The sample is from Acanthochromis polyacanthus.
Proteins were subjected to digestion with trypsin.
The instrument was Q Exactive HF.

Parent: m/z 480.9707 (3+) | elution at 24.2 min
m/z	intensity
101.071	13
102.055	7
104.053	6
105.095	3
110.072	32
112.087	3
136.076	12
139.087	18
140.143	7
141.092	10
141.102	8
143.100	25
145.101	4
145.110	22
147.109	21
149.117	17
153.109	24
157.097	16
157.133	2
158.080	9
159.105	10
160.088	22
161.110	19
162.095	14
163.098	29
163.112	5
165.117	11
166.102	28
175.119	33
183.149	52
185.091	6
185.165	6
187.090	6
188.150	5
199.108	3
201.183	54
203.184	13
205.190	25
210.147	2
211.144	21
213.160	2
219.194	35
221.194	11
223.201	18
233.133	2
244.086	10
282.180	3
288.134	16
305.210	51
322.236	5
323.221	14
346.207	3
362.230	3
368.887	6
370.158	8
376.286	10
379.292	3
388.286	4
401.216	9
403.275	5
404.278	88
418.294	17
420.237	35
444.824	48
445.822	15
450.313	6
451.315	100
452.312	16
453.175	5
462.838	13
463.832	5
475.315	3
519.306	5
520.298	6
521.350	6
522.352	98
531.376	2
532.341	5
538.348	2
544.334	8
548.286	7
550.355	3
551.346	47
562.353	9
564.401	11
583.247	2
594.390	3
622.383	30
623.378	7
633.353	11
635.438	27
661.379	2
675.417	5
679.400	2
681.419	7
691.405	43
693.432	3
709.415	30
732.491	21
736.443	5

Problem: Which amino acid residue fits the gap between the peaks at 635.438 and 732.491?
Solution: Here the gap is 97.053, a match for proline (P) with its residue mass of 97.053.

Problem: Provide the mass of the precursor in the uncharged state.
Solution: 1439.890 Da, the result of (m/z minus 1.00728) times 3.

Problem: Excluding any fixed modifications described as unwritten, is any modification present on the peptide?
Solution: Yes, the peptide carries an iTRAQ 8-plex tag on the N-terminus and an iTRAQ 8-plex tag on K8.

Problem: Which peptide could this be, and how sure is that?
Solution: (itraq8)-VFASPLAK(itraq8)
Estimated probability: 99%
Could also be: nothing close

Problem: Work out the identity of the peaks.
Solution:
282.180 PLA internal
305.210 tag ion
376.286 a1
404.278 b1
451.315 y1
522.352 y2
551.346 b2
594.390 a3
622.383 b3
635.438 y3
681.419 a4
691.405 b4-H2O
709.415 b4
732.491 y4

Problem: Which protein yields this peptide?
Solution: Acetyltransferase component of pyruvate dehydrogenase complex (A0A3Q1ESQ8), residues 346 to 353 (other genes whose proteins hold it: 1).

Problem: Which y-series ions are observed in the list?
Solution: y1, y2, y3 and y4.

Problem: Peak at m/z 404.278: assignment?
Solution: Peak m/z 404.278 -> b1: the first residue (V), charge 1+.